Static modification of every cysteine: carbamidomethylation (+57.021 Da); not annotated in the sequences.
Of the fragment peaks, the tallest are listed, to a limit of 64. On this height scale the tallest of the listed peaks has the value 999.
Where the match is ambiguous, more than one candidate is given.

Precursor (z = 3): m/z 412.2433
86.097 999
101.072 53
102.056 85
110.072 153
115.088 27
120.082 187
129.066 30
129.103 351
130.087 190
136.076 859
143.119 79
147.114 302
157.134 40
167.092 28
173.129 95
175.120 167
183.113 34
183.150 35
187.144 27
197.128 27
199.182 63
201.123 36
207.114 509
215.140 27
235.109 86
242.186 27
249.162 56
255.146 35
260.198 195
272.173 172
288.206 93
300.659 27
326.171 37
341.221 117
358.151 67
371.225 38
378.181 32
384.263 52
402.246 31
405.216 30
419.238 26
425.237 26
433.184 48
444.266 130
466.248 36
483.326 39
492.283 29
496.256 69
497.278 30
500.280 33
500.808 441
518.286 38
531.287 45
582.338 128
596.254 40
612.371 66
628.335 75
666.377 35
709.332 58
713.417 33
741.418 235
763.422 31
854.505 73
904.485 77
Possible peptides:
  AYINK(+28.03)VEELK (85%)
PTMs: dimethylation on K5
Formula: C57H95N13O17
Calculated mass: 1233.6969 Da
Error: +9.0 ppm
Matched intensity: 60%
From protein: Acyl-CoA-binding protein (DBI, P07108)
Protein's organism: Homo sapiens
Precursor neutral mass: 1233.708 Da
Order not shown by the fragments: N4-V6
Annotated peaks: L/I immonium (86.10) | E immonium (102.06) | y1-H2O (129.10) | y1-NH3 (130.09) | Y immonium (136.08) | y1 (147.11) | a2 (207.11) | b2 (235.11) | y2-H2O (242.19) | y2 (260.20) | int(INK(+28.03)) (384.26) | y7++ (444.27) | y8++ (500.81) | y4 (518.29) | y9++ (582.34)

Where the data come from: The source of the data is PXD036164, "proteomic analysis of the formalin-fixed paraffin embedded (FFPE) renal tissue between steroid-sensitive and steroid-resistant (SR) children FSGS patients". The sample was sourced from Homo sapiens. Sample conditions: material: kidney biopsy, formalin-fixed paraffin-embedded; clinical group: focal segmental glomerulosclerosis (children). Cleaved with trypsin. Fragmentation was carried out by HCD, with Q Exactive HF as the instrument.